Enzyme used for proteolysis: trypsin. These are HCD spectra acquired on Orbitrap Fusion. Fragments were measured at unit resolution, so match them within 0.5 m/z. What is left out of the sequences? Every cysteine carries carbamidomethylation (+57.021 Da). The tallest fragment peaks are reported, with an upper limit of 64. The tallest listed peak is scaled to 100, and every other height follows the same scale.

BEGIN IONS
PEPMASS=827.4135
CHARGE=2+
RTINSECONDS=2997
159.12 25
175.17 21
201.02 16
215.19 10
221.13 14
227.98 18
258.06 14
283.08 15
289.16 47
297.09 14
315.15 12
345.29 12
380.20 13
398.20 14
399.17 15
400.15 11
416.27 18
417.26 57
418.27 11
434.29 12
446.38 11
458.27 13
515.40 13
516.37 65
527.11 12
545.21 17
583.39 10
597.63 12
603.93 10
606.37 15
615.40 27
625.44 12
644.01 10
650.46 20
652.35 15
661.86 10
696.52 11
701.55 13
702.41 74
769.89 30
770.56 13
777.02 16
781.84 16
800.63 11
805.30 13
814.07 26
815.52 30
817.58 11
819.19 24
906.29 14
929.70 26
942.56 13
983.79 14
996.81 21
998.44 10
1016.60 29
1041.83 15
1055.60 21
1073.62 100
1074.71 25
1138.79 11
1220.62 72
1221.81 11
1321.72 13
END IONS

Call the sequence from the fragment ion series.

Neutral precursor mass: 1652.812 Da, from m/z 827.4135 at charge 2+.

y ions in order from the C-terminus, measured from water plus a proton (19.018):
y1 175.17: +156.15 = R
y2 289.16: +113.99 = N
y3 417.26: +128.10 = K/Q
y4 516.37: +99.11 = V
y5 615.40: +99.03 = V
y6 702.41: +87.01 = S
y7 815.52: +113.11 = L/I
y8 929.70: +114.18 = N
y9 1016.60: +86.90 = S
y10 1073.62: +57.02 = G
y11 1220.62: +147.00 = F
y12 1321.72: +101.10 = T
Between the last y ion and the whole peptide (MH+): 332.10 = an open gap

From a start of one proton (1.007), the b ions read from the N-terminal end:
b2 159.12: +158.11 = possibly A + S, or G + T (order not shown)
b 434.29: +275.17 = possibly C(+57.02) + D, or F + K/Q, or K/Q + M(+15.99) (order not shown)

Joining the ladders at b 159.12 and y 1321.72: 173.99 = a mass that would fit S + S

So far the sequence reads (158.11 Da)(173.99 Da)TFGSNLSVV(K/Q)NR, with masses in place of the unread parts. L stands for leucine or isoleucine, which have the same mass.

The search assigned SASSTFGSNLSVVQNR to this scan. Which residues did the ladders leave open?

158.11 = SA (calculated 158.069)
173.99 = SS (calculated 174.064)
Total: 1652.812 Da calculated, 1652.812 Da from the precursor.

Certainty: secure, 99%
Assignments:
159.12 b2
175.17 y1
289.16 y2
315.15 b4-H2O
399.17 y3-H2O
416.27 b5-H2O
417.26 y3
418.27 y3+i
434.29 b5
516.37 y4
615.40 y5
702.41 y6
815.52 y7
929.70 y8
1016.60 y9
1055.60 y10-H2O
1073.62 y10
1074.71 y10+i
1220.62 y11
1221.81 y11+i
1321.72 y12